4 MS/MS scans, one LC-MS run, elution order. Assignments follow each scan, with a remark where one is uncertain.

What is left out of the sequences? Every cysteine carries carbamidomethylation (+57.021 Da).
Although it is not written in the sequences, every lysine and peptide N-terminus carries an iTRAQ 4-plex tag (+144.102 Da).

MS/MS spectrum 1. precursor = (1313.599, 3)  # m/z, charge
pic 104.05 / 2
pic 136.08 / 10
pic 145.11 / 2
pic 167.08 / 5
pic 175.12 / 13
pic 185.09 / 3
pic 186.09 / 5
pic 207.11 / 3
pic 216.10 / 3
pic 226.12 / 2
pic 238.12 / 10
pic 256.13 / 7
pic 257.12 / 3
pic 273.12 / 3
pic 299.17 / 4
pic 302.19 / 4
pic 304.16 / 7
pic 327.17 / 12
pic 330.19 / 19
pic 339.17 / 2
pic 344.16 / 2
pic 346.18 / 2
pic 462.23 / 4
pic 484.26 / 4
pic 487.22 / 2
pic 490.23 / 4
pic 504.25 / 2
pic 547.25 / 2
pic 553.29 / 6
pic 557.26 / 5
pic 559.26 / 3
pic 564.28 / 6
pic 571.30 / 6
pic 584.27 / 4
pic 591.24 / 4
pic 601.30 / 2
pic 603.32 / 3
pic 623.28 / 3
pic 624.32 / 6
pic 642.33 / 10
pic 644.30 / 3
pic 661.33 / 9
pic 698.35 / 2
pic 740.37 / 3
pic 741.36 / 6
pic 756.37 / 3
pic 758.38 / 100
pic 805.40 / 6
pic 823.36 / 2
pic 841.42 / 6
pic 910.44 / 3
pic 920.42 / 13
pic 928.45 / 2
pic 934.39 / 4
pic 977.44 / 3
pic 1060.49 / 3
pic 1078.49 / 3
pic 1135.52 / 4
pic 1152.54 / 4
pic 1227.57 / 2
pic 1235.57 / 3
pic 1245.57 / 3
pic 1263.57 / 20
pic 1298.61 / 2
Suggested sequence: GQPGSAYDGTGQPSAAYLSM[+15.9949]SQGAVANANST[+79.9663]PPPYER via the M+1 peak (90%) / GQPGSAYDGTGQPSAAYLSM[+15.9949]SQGAVANANS[+79.9663]TPPPYER via the M+1 peak (5%)
The fragments leave the site open.
Intensity explained: 89%
Protein's organism: Mus musculus
Interpreted peaks for the leading candidate:
pic 104.05 / 2 imm M
pic 136.08 / 10 imm Y
pic 145.11 / 2 cleaved tag
pic 167.08 / 5 int PS-H2O
pic 175.12 / 13 y1
pic 185.09 / 3 int PS
pic 186.09 / 5 int GQ
pic 207.11 / 3 ?
pic 216.10 / 3 int SQ
pic 226.12 / 2 int QP
pic 238.12 / 10 int PSA-H2O
pic 256.13 / 7 int PSA
pic 257.12 / 3 int QGA
pic 273.12 / 3 int SQG
pic 299.17 / 4 int GAVA
pic 302.19 / 4 a2
pic 304.16 / 7 y2
pic 327.17 / 12 int PSAA
pic 330.19 / 19 b2
pic 339.17 / 2 ?
pic 344.16 / 2 int GTGQ
pic 346.18 / 2 ?
pic 462.23 / 4 ?
pic 484.26 / 4 b4
pic 487.22 / 2 int PPYE
pic 490.23 / 4 int PSAAY
pic 504.25 / 2 ?
pic 547.25 / 2 y4-NH3
pic 553.29 / 6 b5-H2O
pic 557.26 / 5 ?
pic 559.26 / 3 ?
pic 564.28 / 6 y4
pic 571.30 / 6 b5
pic 584.27 / 4 int PPPYE
pic 591.24 / 4 int PGSAYD
pic 601.30 / 2 ?
pic 603.32 / 3 int PSAAYL
pic 623.28 / 3 ?
pic 624.32 / 6 b6-H2O
pic 642.33 / 10 b6
pic 644.30 / 3 y5-NH3
pic 661.33 / 9 y5
pic 698.35 / 2 ?
pic 740.37 / 3 y6-H2O
pic 741.36 / 6 y6-NH3
pic 756.37 / 3 ?
pic 758.38 / 100 y6
pic 805.40 / 6 b7
pic 823.36 / 2 ?
pic 841.42 / 6 y7-H3PO4
pic 910.44 / 3 ?
pic 920.42 / 13 b8
pic 928.45 / 2 y8-H3PO4
pic 934.39 / 4 ?
pic 977.44 / 3 b9
pic 1060.49 / 3 b10-H2O
pic 1078.49 / 3 b10
pic 1135.52 / 4 b11
pic 1152.54 / 4 ?
pic 1227.57 / 2 y11-H3PO4
pic 1235.57 / 3 a12
pic 1245.57 / 3 b12-H2O
pic 1263.57 / 20 b12
pic 1298.61 / 2 y12-H3PO4

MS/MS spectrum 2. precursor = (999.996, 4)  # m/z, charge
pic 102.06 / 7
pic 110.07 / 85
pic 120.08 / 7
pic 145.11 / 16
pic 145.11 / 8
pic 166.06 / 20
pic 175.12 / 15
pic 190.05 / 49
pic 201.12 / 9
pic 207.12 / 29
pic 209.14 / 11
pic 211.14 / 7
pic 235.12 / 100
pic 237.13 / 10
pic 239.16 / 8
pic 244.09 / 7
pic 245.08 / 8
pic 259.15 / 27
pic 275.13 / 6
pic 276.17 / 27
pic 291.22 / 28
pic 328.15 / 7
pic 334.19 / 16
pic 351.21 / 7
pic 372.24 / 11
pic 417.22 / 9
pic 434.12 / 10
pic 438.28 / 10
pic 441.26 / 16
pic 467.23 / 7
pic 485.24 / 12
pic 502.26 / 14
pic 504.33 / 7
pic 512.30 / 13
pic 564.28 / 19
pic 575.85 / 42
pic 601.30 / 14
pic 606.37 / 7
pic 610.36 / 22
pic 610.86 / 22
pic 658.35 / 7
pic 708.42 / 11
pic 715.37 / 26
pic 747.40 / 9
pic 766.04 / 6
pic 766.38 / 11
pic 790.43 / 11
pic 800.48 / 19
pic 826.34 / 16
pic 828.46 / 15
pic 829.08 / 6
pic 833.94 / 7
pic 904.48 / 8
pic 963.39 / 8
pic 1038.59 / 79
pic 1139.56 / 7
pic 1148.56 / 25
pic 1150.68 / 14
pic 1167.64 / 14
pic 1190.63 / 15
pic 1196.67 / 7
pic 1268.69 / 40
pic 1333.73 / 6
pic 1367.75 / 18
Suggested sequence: NIS[+79.9663]AGSLGSLLGHHHAQGTESDPHVTEPLIGGVPETR via the M+2 peak (85%)
Intensity explained: 62%
Protein's organism: Mus musculus
Interpreted peaks:
pic 102.06 / 7 imm E
pic 110.07 / 85 imm H
pic 120.08 / 7 ?
pic 145.11 / 16 cleaved tag
pic 145.11 / 8 ?
pic 166.06 / 20 ?
pic 175.12 / 15 y1
pic 190.05 / 49 ?
pic 201.12 / 9 int SL
pic 207.12 / 29 int PH-CO
pic 209.14 / 11 int HV-CO
pic 211.14 / 7 int PL
pic 235.12 / 100 int PH
pic 237.13 / 10 int HV
pic 239.16 / 8 ?
pic 244.09 / 7 ?
pic 245.08 / 8 ?
pic 259.15 / 27 b1
pic 275.13 / 6 int HH
pic 276.17 / 27 y2
pic 291.22 / 28 ?
pic 328.15 / 7 int TEP
pic 334.19 / 16 int PHV
pic 351.21 / 7 ?
pic 372.24 / 11 b2
pic 417.22 / 9 ?
pic 434.12 / 10 ?
pic 438.28 / 10 ?
pic 441.26 / 16 b3-H3PO4
pic 467.23 / 7 int HVTE
pic 485.24 / 12 y4-NH3
pic 502.26 / 14 y4
pic 504.33 / 7 ?
pic 512.30 / 13 b4-H3PO4
pic 564.28 / 19 int PHVTE
pic 575.85 / 42 ?
pic 601.30 / 14 ?
pic 606.37 / 7 ?
pic 610.36 / 22 ?
pic 610.86 / 22 ?
pic 658.35 / 7 y6
pic 708.42 / 11 ?
pic 715.37 / 26 y7
pic 747.40 / 9 ?
pic 766.04 / 6 ?
pic 766.38 / 11 ?
pic 790.43 / 11 ?
pic 800.48 / 19 ?
pic 826.34 / 16 ?
pic 828.46 / 15 y8
pic 829.08 / 6 ?
pic 833.94 / 7 ?
pic 904.48 / 8 ?
pic 963.39 / 8 ?
pic 1038.59 / 79 y10
pic 1139.56 / 7 ?
pic 1148.56 / 25 b22-H3PO4²⁺
pic 1150.68 / 14 ?
pic 1167.64 / 14 y11
pic 1190.63 / 15 ?
pic 1196.67 / 7 b12-H3PO4
pic 1268.69 / 40 y12
pic 1333.73 / 6 b13-H3PO4
pic 1367.75 / 18 y13

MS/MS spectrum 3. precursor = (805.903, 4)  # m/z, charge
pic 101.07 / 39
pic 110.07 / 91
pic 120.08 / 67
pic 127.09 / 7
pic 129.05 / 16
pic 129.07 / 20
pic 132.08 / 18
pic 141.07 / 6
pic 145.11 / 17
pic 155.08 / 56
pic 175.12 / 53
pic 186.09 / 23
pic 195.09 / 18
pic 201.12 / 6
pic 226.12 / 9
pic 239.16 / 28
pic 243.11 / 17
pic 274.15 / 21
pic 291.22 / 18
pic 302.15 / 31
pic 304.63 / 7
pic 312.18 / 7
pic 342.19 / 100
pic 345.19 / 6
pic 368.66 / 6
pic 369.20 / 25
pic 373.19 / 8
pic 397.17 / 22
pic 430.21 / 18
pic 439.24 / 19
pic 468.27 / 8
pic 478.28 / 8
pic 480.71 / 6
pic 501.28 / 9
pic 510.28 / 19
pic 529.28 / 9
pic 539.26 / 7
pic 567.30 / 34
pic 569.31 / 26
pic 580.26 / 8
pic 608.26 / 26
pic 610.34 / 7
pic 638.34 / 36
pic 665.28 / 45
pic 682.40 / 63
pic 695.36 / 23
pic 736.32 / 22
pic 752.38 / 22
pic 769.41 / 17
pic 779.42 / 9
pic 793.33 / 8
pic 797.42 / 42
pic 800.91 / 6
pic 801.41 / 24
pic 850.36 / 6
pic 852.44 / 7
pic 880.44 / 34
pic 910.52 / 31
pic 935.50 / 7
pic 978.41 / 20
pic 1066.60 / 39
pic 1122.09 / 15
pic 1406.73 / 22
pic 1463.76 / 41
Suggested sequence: AGS[+79.9663]PAGAGGQPGFAGVLHGPQDGVIDLTVGHR via the M+1 peak (99%)
Intensity explained: 85%
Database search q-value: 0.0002
Protein's organism: Mus musculus
Interpreted peaks:
pic 101.07 / 39 imm Q
pic 110.07 / 91 imm H
pic 120.08 / 67 imm F
pic 127.09 / 7 int PG-CO
pic 129.05 / 16 ?
pic 129.07 / 20 int AG
pic 132.08 / 18 ?
pic 141.07 / 6 ?
pic 145.11 / 17 cleaved tag
pic 155.08 / 56 int PG
pic 175.12 / 53 y1
pic 186.09 / 23 int GQ
pic 195.09 / 18 int HG
pic 201.12 / 6 int TV
pic 226.12 / 9 int QP
pic 239.16 / 28 ?
pic 243.11 / 17 int GGQ
pic 274.15 / 21 ?
pic 291.22 / 18 ?
pic 302.15 / 31 int PGF
pic 304.63 / 7 ?
pic 312.18 / 7 y2
pic 342.19 / 100 b3-H3PO4
pic 345.19 / 6 ?
pic 368.66 / 6 ?
pic 369.20 / 25 y3
pic 373.19 / 8 int PGFA
pic 397.17 / 22 ?
pic 430.21 / 18 int QPGF
pic 439.24 / 19 b4-H3PO4
pic 468.27 / 8 y4
pic 478.28 / 8 ?
pic 480.71 / 6 ?
pic 501.28 / 9 ?
pic 510.28 / 19 b5-H3PO4
pic 529.28 / 9 int PGFAGV
pic 539.26 / 7 ?
pic 567.30 / 34 b6-H3PO4
pic 569.31 / 26 y5
pic 580.26 / 8 a5
pic 608.26 / 26 b5
pic 610.34 / 7 ?
pic 638.34 / 36 b7-H3PO4
pic 665.28 / 45 b6
pic 682.40 / 63 y6
pic 695.36 / 23 b8-H3PO4
pic 736.32 / 22 b7
pic 752.38 / 22 b9-H3PO4
pic 769.41 / 17 ?
pic 779.42 / 9 y7-H2O
pic 793.33 / 8 b8
pic 797.42 / 42 y7
pic 800.91 / 6 y15²⁺
pic 801.41 / 24 y15²⁺ M+1
pic 850.36 / 6 b9
pic 852.44 / 7 y26³⁺
pic 880.44 / 34 b10-H3PO4
pic 910.52 / 31 y8
pic 935.50 / 7 y18²⁺
pic 978.41 / 20 b10
pic 1066.60 / 39 y10
pic 1122.09 / 15 ?
pic 1406.73 / 22 y13
pic 1463.76 / 41 y14

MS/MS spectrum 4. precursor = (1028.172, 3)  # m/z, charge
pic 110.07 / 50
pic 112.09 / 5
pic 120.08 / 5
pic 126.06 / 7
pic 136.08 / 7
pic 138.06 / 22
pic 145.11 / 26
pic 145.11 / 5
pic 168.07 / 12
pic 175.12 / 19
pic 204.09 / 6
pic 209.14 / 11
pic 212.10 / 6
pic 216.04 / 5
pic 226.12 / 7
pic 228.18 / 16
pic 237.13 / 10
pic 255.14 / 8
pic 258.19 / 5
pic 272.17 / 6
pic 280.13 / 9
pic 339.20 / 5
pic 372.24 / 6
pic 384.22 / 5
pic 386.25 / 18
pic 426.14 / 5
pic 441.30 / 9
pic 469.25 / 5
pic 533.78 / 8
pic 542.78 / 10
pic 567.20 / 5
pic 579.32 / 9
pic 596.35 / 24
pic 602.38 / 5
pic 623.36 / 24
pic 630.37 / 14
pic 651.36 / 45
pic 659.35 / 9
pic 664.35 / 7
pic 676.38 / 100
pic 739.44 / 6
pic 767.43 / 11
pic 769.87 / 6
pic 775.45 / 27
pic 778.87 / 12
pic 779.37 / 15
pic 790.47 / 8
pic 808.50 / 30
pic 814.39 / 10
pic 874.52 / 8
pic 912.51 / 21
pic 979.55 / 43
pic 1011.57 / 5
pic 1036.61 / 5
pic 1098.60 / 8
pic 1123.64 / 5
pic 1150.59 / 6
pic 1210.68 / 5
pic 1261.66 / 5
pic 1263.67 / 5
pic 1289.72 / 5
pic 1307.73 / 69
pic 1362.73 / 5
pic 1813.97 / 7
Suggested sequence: LQPFHS[+79.9663]TELEDDAIYSVHVPAGLYR via the M+1 peak (70%) / LQPFHST[+79.9663]ELEDDAIYSVHVPAGLYR via the M+1 peak (20%) / LQPFHSTELEDDAIY[+79.9663]SVHVPAGLYR via the M+1 peak (5%)
The fragments leave the site open.
Protein's organism: Mus musculus
Interpreted peaks for the leading candidate:
pic 110.07 / 50 imm H
pic 112.09 / 5 imm R-NH3
pic 120.08 / 5 imm F
pic 126.06 / 7 ?
pic 136.08 / 7 imm Y
pic 138.06 / 22 ?
pic 145.11 / 26 cleaved tag
pic 145.11 / 5 ?
pic 168.07 / 12 ?
pic 175.12 / 19 y1
pic 204.09 / 6 ?
pic 209.14 / 11 ?
pic 212.10 / 6 ?
pic 216.04 / 5 ?
pic 226.12 / 7 int PAG
pic 228.18 / 16 ?
pic 237.13 / 10 ?
pic 255.14 / 8 ?
pic 258.19 / 5 b1
pic 272.17 / 6 ?
pic 280.13 / 9 ?
pic 339.20 / 5 int PAGL
pic 372.24 / 6 ?
pic 384.22 / 5 b5²⁺
pic 386.25 / 18 b2
pic 426.14 / 5 ?
pic 441.30 / 9 ?
pic 469.25 / 5 b7-H3PO4²⁺
pic 533.78 / 8 b8-H3PO4²⁺
pic 542.78 / 10 ?
pic 567.20 / 5 ?
pic 579.32 / 9 y5
pic 596.35 / 24 ?
pic 602.38 / 5 a4
pic 623.36 / 24 ?
pic 630.37 / 14 b4
pic 651.36 / 45 ?
pic 659.35 / 9 y6-NH3
pic 664.35 / 7 ?
pic 676.38 / 100 y6
pic 739.44 / 6 a5
pic 767.43 / 11 b5
pic 769.87 / 6 b12-H3PO4²⁺
pic 775.45 / 27 y7
pic 778.87 / 12 ?
pic 779.37 / 15 ?
pic 790.47 / 8 ?
pic 808.50 / 30 ?
pic 814.39 / 10 ?
pic 874.52 / 8 ?
pic 912.51 / 21 y8
pic 979.55 / 43 ?
pic 1011.57 / 5 y9
pic 1036.61 / 5 ?
pic 1098.60 / 8 y10
pic 1123.64 / 5 ?
pic 1150.59 / 6 ?
pic 1210.68 / 5 ?
pic 1261.66 / 5 y11
pic 1263.67 / 5 ?
pic 1289.72 / 5 ?
pic 1307.73 / 69 ?
pic 1362.73 / 5 ?
pic 1813.97 / 7 ?

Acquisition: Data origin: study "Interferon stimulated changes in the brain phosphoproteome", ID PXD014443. Sample organism: Mus musculus. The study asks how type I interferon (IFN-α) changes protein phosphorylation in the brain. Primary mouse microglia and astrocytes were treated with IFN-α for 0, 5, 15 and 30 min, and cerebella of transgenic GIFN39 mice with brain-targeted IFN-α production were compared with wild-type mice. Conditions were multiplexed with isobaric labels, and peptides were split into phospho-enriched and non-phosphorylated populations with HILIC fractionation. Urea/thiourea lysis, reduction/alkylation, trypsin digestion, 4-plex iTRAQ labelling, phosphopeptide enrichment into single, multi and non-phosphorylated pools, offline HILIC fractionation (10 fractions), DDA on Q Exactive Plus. Sample conditions: material: primary astrocytes; extract: singly phosphorylated peptides; fraction: 2. Proteins were subjected to digestion with trypsin.